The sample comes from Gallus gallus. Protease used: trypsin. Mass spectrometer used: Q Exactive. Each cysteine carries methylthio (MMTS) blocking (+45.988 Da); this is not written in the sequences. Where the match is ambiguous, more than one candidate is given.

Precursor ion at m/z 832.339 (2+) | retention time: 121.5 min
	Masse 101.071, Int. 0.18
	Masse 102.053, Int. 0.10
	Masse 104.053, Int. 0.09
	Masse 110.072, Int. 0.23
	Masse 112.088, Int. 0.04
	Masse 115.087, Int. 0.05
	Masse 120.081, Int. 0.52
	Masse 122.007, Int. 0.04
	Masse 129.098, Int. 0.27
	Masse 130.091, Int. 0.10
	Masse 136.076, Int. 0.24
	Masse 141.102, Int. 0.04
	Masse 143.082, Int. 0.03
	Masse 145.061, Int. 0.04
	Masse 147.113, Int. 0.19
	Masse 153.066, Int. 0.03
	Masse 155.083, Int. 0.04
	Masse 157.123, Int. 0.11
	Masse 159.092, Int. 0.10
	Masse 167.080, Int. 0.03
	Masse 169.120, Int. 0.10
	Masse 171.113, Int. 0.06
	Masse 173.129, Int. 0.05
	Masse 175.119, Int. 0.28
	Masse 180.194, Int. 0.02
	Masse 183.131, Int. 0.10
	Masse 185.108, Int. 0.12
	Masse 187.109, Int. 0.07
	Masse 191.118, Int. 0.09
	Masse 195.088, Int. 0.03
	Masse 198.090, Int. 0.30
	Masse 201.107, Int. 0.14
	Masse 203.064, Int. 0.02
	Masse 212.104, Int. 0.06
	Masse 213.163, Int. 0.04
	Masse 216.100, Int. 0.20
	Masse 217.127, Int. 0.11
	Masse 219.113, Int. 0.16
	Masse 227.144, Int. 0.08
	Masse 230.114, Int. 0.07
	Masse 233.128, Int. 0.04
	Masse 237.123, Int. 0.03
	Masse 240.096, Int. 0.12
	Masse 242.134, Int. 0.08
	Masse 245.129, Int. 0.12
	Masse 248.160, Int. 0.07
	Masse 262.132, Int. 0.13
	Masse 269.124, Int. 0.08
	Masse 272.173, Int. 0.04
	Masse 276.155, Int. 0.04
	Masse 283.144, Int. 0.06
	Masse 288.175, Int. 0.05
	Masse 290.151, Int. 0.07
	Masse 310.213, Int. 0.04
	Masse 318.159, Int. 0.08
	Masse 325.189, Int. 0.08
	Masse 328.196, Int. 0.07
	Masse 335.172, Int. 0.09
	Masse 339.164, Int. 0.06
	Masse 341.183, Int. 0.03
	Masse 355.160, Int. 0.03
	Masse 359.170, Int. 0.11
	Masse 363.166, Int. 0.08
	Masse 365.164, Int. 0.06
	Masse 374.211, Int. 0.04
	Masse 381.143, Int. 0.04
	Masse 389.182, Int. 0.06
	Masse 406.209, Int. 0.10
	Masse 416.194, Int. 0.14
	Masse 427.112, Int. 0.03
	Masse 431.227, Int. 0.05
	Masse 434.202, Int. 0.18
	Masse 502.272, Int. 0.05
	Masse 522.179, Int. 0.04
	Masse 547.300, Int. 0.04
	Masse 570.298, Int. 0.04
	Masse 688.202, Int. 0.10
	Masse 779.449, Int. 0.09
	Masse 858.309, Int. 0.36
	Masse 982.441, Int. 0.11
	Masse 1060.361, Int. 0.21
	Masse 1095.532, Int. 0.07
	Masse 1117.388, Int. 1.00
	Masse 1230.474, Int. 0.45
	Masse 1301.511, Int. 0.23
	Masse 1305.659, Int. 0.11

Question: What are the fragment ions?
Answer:
y1: 175.119
y5: 688.202
y7: 858.309
y9: 1060.361
y10: 1117.388
y11: 1230.474
y12: 1301.511
b2: 145.061
b3: 216.100
b4: 363.166
b5: 434.202
y4-NH3: 522.179
b3-H2O: 198.090
b5-H2O: 416.194
a4: 335.172
a5: 406.209
internal IG: 171.113
internal AF-CO: 191.118
internal AF: 219.113
internal AFA: 290.151
immonium Q: 101.071
immonium R-NH3: 112.088
immonium F: 120.081

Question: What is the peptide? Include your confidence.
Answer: GSAFAIGSDGLCCQSR 99%

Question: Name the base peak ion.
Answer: m/z 1117.388, ion y10, the last 10 residues (GSDGLCCQSR), charge 1+.

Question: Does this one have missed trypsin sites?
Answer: No, none.